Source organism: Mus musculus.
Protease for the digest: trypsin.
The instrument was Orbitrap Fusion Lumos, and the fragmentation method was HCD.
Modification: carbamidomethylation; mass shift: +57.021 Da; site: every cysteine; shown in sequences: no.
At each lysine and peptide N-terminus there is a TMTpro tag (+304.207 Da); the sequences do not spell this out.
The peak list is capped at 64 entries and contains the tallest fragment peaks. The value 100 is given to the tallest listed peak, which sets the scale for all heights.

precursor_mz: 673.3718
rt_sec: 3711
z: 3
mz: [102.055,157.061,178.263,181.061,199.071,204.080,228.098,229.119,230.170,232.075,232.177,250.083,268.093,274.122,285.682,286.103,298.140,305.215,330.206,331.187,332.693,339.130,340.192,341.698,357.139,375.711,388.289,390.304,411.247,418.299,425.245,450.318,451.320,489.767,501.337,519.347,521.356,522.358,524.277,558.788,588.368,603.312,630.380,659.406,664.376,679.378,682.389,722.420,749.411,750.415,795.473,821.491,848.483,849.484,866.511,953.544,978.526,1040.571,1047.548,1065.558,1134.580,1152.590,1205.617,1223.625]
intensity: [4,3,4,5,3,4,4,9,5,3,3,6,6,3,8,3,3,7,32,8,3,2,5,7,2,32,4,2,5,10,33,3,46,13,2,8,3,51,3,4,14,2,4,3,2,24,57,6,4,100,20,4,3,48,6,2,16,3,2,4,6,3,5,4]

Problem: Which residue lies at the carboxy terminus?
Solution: K, that is, lysine.

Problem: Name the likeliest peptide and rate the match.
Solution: LTCAVESSALCAK
Conf.: 99%

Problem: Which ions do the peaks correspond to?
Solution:
451.320: y1
522.358: y2
682.389: y3
341.698: y3(2+)
795.473: y4
866.511: y5
953.544: y6
1040.571: y7
418.299: b1
519.347: b2
679.378: b3
750.415: b4
849.484: b5
978.526: b6
1065.558: b7
1152.590: b8
1223.625: b9
664.376: y3-18
425.245: y5-17(2+)
501.337: b2-18
1047.548: b7-18
1134.580: b8-18
1205.617: b9-18
390.304: a1
722.420: a4
821.491: a5
204.080: CA-28 internal
229.119: VE internal
232.075: CA internal
274.122: LC internal
102.055: Imm-E
305.215: tag ion

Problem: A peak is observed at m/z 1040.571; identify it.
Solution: At m/z 1040.571: y7, corresponding to the last 7 residues (SSALCAK), charge 1+.